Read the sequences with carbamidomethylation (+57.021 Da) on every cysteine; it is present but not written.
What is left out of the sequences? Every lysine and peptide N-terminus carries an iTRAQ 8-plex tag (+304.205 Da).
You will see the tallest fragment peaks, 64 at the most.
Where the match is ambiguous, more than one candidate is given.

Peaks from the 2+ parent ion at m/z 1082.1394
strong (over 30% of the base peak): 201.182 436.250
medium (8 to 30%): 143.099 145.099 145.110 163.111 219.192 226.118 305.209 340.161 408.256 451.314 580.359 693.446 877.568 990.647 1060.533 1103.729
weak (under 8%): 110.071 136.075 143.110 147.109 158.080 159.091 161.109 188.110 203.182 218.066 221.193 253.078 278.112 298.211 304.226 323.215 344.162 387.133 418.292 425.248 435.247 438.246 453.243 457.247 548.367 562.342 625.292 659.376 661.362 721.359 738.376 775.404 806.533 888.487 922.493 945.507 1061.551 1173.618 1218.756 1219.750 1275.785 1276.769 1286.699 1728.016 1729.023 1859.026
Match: MPQNLGN[+0.9840]LIALIEK (prob. 0.99)
Chemical formula: C83[13C]14H167N23[15N]2O27S; Intensity explained: 59%; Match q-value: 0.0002; Precursor neutral mass: 2162.264 Da; Residues the ladder does not order: P2-Q3
Marked peaks: [(436.250, "b1"), (451.314, "y1"), (305.209, "intact tag"), (408.256, "a1"), (580.359, "y2"), (1103.729, "y7"), (340.161, "int. PQN"), (693.446, "y3"), (877.568, "y5"), (226.118, "int. PQ"), (1060.533, "b7"), (990.647, "y6"), (625.292, "int. PQNLGN[+0.9840]"), (453.243, "int. PQNL"), (1729.023, "y13 M+1"), (888.487, "b5"), (806.533, "y4"), (775.404, "b4"), (1173.618, "b8"), (1728.016, "y13"), (1275.785, "y9"), (562.342, "y2-H2O"), (945.507, "b6"), (661.362, "b3"), (1219.750, "y8 M+1"), (1218.756, "y8"), (298.211, "int. LIA"), (1286.699, "b9")]

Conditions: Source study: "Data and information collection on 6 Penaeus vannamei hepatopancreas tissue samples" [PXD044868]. The sample was taken from Penaeus vannamei. Digest: trypsin. Data acquired on Q Exactive HF.